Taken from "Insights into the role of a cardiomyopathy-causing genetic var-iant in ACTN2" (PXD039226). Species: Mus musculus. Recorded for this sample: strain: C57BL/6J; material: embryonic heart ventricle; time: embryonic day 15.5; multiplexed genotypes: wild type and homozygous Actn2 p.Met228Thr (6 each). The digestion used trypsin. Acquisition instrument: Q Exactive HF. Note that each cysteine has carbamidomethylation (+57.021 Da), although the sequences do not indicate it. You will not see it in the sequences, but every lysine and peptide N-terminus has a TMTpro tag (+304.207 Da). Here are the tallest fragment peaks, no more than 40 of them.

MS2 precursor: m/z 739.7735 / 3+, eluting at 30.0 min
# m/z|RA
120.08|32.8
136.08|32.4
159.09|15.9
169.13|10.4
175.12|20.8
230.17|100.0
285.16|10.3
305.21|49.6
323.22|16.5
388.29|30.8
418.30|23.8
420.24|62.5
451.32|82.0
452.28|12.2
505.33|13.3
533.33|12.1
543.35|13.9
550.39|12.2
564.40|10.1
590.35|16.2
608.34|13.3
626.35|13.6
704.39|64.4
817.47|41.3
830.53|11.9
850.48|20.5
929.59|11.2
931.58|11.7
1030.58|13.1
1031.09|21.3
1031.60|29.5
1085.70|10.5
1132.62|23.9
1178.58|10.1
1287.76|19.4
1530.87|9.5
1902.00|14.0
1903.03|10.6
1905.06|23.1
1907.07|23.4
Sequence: DIGNIISDAMKK
Estimated confidence: near certain
Molecular formula: C79[13C]21H172N18[15N]6O28S
Calculated mass: 2216.3020 Da
Bond coverage: 8 of 11
Source protein: 60 kDa heat shock protein, mitochondrial (Hspd1, P63038)
Residues: 181-192
Species: Mus musculus
Residues the ladder does not order: S7-D8, A9-K11
Annotated peaks: 451.32 -> y1, 704.39 -> b4, 420.24 -> b1, 305.21 -> intact tag, 817.47 -> b5, 1132.62 -> b8, 1287.76 -> y6, 590.35 -> b3, 543.35 -> y4++, 505.33 -> a2, 533.33 -> b2, 1085.70 -> y4, 285.16 -> internal IGN